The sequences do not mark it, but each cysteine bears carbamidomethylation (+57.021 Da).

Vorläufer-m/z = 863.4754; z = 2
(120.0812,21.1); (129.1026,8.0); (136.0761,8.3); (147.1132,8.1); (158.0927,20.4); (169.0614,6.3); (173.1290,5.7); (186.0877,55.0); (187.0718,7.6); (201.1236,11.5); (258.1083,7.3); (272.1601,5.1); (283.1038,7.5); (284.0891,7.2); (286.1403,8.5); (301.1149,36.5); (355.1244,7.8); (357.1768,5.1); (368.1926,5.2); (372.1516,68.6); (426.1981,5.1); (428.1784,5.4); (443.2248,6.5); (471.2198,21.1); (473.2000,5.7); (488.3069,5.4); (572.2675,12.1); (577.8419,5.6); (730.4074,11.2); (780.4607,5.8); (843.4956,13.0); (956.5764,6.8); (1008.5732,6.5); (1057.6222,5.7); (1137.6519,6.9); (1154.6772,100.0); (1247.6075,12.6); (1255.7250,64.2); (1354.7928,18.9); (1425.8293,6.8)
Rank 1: NADAVTPTILNQLLDK, 99%
Modified residues: none; Formula: C75H128N20O26; Calculated monoisotopic mass: 1724.9309 Da; Precursor error: +3.1 ppm; Explained intensity: 88%; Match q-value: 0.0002; Order not shown by the fragments: N1-A2, N11-Q12, L13-D15
Annotated peaks: 129.10 y1-H2O, 147.11 y1, 158.09 a2, 169.06 b2-NH3, 173.13 internal-VT-CO, 186.09 b2, 187.07 internal-AD, 201.12 internal-VT, 258.11 internal-ADA, 272.16 internal-AVT, 283.10 b3-H2O, 284.09 b3-NH3, 286.14 internal-DAV, 301.11 b3, 355.12 b4-NH3, 357.18 internal-ADAV, 372.15 b4, 443.22 a5, 471.22 b5, 488.31 y4, 572.27 b6, 577.84 y10++, 730.41 y6, 843.50 y7, 956.58 y8, 1057.62 y9, 1137.65 y10-NH3, 1154.68 y10, 1255.73 y11, 1354.79 y12, 1425.83 y13

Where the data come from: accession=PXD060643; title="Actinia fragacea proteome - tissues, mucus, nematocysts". The sample comes from Actinia fragacea. Conditions of this sample: extract: SDT buffer protein extract, trypsin digest. The proteins had been digested by trypsin. Acquired on Q Exactive HF with HCD.